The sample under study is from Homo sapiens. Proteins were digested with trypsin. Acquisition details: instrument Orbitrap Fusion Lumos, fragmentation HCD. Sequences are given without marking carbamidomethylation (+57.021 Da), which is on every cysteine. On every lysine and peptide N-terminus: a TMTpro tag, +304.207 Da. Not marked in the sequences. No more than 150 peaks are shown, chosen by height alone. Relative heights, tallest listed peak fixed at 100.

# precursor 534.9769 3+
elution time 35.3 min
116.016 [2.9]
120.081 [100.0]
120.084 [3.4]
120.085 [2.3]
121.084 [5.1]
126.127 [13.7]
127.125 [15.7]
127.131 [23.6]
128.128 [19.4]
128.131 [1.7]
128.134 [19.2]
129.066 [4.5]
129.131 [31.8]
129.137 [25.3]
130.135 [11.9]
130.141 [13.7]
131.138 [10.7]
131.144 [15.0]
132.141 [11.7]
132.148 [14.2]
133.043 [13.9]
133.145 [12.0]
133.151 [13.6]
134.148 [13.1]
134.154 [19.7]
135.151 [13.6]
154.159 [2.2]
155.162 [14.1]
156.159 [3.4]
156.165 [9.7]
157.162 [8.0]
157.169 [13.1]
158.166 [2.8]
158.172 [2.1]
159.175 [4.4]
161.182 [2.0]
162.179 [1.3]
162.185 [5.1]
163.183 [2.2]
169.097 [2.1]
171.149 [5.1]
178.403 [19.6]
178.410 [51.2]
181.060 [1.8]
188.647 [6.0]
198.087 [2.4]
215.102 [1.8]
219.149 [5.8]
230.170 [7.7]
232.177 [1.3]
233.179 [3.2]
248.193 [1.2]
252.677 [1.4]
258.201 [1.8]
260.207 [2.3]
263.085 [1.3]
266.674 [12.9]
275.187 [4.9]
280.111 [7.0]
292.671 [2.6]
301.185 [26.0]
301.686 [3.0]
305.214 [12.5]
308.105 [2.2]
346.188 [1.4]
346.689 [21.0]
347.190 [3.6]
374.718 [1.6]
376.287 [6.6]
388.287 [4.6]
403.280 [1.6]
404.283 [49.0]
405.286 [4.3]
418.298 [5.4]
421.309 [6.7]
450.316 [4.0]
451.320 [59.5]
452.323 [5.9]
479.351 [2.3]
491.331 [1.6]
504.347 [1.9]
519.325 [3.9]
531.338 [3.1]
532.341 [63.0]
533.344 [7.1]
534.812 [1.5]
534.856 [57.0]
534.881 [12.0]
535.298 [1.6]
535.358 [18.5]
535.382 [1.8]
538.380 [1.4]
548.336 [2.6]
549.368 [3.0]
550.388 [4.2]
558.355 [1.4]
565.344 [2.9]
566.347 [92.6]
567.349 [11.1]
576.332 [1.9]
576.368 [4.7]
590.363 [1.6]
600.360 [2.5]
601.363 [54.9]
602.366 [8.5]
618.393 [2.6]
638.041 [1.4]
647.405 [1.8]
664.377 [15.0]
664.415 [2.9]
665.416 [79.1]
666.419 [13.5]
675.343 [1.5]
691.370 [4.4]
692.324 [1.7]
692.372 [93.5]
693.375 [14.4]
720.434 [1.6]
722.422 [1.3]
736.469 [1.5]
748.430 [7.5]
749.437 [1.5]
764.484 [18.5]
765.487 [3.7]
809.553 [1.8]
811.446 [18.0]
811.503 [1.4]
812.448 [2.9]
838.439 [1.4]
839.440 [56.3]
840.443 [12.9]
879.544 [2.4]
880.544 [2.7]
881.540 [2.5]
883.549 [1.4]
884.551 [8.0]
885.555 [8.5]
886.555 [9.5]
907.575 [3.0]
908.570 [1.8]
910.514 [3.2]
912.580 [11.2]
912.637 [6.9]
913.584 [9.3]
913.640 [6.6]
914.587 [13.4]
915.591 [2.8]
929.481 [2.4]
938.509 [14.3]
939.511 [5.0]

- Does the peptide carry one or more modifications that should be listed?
  The answer is no.

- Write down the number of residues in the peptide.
  8 residues in total.

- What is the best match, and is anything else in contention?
  * VQCFVVDK (0.99)

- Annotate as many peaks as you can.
    120.08 imm(F)
  121.08 imm(F) M+1
  126.13 tag reporter
  127.13 tag reporter
  127.13 tag reporter
  128.13 tag reporter
  128.13 tag reporter
  128.13 tag reporter
  129.13 tag reporter
  129.14 tag reporter
  130.14 tag reporter
  130.14 tag reporter
  131.14 tag reporter
  131.14 tag reporter
  132.14 tag reporter
  132.15 tag reporter
  133.04 imm(C(cam))
  133.15 tag reporter
  133.15 tag reporter
  134.15 tag reporter
  134.15 tag reporter
  135.15 tag reporter
  215.10 VD internal
  280.11 CF-CO internal
  305.21 cleaved tag
  308.11 CF internal
  376.29 a1
  404.28 b1
  405.29 b1 M+1
  451.32 y1
  452.32 y1 M+1
  504.35 a2
  532.34 b2
  533.34 b2 M+1
  548.34 y2-H2O
  566.35 y2
  567.35 y2 M+1
  647.41 y3-H2O
  664.38 a3
  665.42 y3
  666.42 y3 M+1
  675.34 b3-NH3
  692.37 b3
  693.38 b3 M+1
  764.48 y4
  765.49 y4 M+1
  811.45 a4
  812.45 a4 M+1
  839.44 b4
  840.44 b4 M+1
  910.51 a5
  938.51 b5
  939.51 b5 M+1

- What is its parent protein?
  Rab proteins geranylgeranyltransferase component A 2 (CHML, P26374), residues 406 to 413.

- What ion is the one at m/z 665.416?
  The signal at m/z 665.416 is annotated y3: the last 3 residues (VDK), charge 1+.